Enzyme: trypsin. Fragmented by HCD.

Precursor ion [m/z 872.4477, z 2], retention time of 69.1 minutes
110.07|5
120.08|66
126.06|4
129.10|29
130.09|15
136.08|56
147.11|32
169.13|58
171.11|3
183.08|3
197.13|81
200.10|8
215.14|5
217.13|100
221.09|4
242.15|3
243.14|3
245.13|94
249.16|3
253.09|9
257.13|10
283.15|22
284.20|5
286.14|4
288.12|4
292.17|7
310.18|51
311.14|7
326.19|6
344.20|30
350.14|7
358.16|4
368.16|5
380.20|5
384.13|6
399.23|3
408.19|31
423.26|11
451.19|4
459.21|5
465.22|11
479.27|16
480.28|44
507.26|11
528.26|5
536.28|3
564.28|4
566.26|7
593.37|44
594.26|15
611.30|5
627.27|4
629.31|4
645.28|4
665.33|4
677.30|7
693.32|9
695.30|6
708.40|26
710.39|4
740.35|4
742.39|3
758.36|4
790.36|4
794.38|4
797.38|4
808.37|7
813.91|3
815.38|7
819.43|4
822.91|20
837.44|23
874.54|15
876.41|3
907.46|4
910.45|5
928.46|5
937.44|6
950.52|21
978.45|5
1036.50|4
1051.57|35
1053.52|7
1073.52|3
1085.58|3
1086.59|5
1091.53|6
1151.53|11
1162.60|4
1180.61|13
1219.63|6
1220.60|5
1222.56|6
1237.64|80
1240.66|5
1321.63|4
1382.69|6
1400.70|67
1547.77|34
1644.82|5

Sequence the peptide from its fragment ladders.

The precursor at m/z 872.4477, charge 2+, has a neutral mass of 1742.881 Da.

Here is the y series, read from the C-terminus and starting from water plus a proton (19.018):
y1 147.11: +128.09 = K
y2 310.18: +163.07 = Y
y3 423.26: +113.08 = L/I
y4 480.28: +57.02 = G
y5 593.37: +113.09 = L/I
y6 708.40: +115.03 = D
y7 837.44: +129.04 = E
y8 950.52: +113.08 = L/I
y9 1051.57: +101.05 = T
y10 1180.61: +129.04 = E
y11 1237.64: +57.03 = G
y12 1400.70: +163.06 = Y
y13 1547.77: +147.07 = F
y14 1644.82: +97.05 = P
Final y -> MH+: 99.07 = V

b ladder, starting at 1.007 for a proton, read from the N-terminus:
b2 197.13: +196.12 = a gap that may be P + V (this step gives no order)
b3 344.20: +147.07 = F
b4 507.26: +163.06 = Y
b5 564.28: +57.02 = G
b6 693.32: +129.04 = E
b7 794.38: +101.06 = T
b8 907.46: +113.08 = L/I
b9 1036.50: +129.04 = E
b10 1151.53: +115.03 = D
b12 1321.63: +170.10 = a gap that may be A + V, or G + L/I (this step gives no order)
From the end of the b ladder to the whole peptide (MH+, less water): 404.25 = a gap (residues unknown)

The match is the peptide VPFYGETLEDLGLYK. Its calculated mass is 1742.877 Da. The masses do not tell L from I, so that choice is not read from the ladders.

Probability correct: 0.99
Explained peaks: 120.08 (F immonium); 129.10 (y1-H2O); 130.09 (y1-NH3); 136.08 (Y immonium); 147.11 (y1); 169.13 (a2); 171.11 (internal LG); 197.13 (b2); 215.14 (internal TL); 217.13 (internal PF-CO); 221.09 (internal YG); 243.14 (internal LE); 245.13 (internal PF); 283.15 (internal FY-CO); 284.20 (internal LGL); 286.14 (internal DLG); 288.12 (internal GET); 292.17 (y2-H2O); 310.18 (y2); 311.14 (internal FY); 326.19 (b3-H2O); 344.20 (b3); 350.14 (internal YGE); 358.16 (internal LED); 368.16 (internal FYG); 399.23 (internal DLGL); 408.19 (internal PFY); 423.26 (y3); 451.19 (internal YGET); 459.21 (internal TLED); 465.22 (internal PFYG); 479.27 (a4); 480.28 (y4); 507.26 (b4); 564.28 (b5); 593.37 (y5); 594.26 (internal PFYGE); 665.33 (a6); 693.32 (b6); 695.30 (internal PFYGET); 708.40 (y6); 794.38 (b7); 813.91 (y14-H2O(2+)); 819.43 (y7-H2O); 822.91 (y14(2+)); 837.44 (y7); 907.46 (b8); 950.52 (y8); 1036.50 (b9); 1051.57 (y9); 1151.53 (b10); 1162.60 (y10-H2O); 1180.61 (y10); 1219.63 (y11-H2O); 1220.60 (y11-NH3); 1237.64 (y11); 1321.63 (b12); 1382.69 (y12-H2O); 1400.70 (y12); 1547.77 (y13); 1644.82 (y14)